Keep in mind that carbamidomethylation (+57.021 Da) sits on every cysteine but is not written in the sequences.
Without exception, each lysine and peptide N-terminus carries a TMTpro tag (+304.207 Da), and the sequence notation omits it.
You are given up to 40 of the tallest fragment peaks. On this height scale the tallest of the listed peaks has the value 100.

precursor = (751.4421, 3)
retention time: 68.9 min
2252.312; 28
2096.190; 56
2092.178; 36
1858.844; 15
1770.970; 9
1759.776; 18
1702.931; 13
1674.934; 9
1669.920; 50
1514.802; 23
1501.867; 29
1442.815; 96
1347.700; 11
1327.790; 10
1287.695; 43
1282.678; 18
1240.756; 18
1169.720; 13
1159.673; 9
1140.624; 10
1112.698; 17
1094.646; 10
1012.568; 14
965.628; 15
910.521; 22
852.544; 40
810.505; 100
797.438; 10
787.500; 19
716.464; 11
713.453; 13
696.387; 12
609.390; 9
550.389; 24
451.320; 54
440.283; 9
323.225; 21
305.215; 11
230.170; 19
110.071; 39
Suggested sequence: KDIFGASDPYVK
Confidence in the match: 99%
Modifications: only the fixed ones
Precursor error: +0.5 ppm
Bond coverage: 10 of 11
Protein: HECT-type E3 ubiquitin transferase (Nedd4l, F1LRN8)
Position in protein: 35-46
Organism: Rattus norvegicus
Precursor neutral mass: 2251.304 Da
Order not shown by the fragments: K1-D2
Annotation: 305.215 cleaved tag, 451.320 y1, 550.389 y2, 713.453 y3, 810.505 y4, 852.544 b2, 965.628 b3, 1012.568 y6, 1112.698 b4, 1140.624 y8, 1169.720 b5, 1240.756 b6, 1287.695 y9, 1327.790 b7, 1442.815 b8, 1674.934 a10, 1702.931 b10, 2252.312 precursor

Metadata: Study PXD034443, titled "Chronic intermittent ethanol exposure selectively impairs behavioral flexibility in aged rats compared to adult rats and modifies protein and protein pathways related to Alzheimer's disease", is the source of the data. Organism of origin: Rattus norvegicus. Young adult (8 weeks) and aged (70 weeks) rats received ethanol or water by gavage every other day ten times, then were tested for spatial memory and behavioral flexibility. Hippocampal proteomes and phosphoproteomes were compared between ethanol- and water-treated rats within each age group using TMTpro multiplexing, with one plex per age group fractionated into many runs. Hippocampus homogenized in 8 M urea/HEPES by sonication, reduced with TCEP, alkylated with iodoacetamide, trypsin digested; TMTpro labelled, fractionated, phosphopeptides enriched for phospho runs; analysed on Q Exactive HF. Sample conditions: material: hippocampus; time: young adult (8 weeks old at start); tmt mix: ethanol gavage and water gavage rats; fraction: 12. The protease used was trypsin. Recorded on Q Exactive HF.